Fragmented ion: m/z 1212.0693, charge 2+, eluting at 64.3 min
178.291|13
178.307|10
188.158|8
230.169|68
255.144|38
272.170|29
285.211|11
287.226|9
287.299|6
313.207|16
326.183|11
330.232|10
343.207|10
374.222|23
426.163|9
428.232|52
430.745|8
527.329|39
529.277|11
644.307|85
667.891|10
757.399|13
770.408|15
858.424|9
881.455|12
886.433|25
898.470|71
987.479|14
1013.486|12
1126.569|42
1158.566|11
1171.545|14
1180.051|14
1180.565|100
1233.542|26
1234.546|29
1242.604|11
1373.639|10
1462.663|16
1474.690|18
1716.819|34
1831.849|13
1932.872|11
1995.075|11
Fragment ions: {"y2": 272.17, "y3": 343.21, "y5": 527.33, "y8": 770.41, "y9": 898.47, "y10": 1013.49, "y11": 1126.57, "y16²⁺": 858.42, "y2-NH3": 255.14, "y3-NH3": 326.18, "y9-NH3": 881.46, "b2-CH4SO": 428.23, "b3-CH4SO": 529.28, "b4-CH4SO": 644.31, "b6-CH4SO": 886.43, "b7-CH4SO": 987.48, "b9-CH4SO": 1233.54, "whole tag": 230.17, "b9-CH4SO+i": 1234.55}
Top candidate: [+229.1629]-M[+15.9949]DTDLETMDLDQGGEALAPR (prob. 65%) / [+229.1629]-MDTDLETM[+15.9949]DLDQGGEALAPR (prob. 25%)
Same sequence; the site is what is uncertain.
Neutral mass: 2422.124 Da

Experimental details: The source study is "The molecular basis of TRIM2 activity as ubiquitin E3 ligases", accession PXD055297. Species in the dataset: Homo sapiens and Mus musculus. The sample: method: TMT isobaric labelling, high pH reversed-phase fractionation, nanoLC-MS/MS DDA; fraction: fraction 3. For digestion, trypsin was used. Fragmentation type: HCD.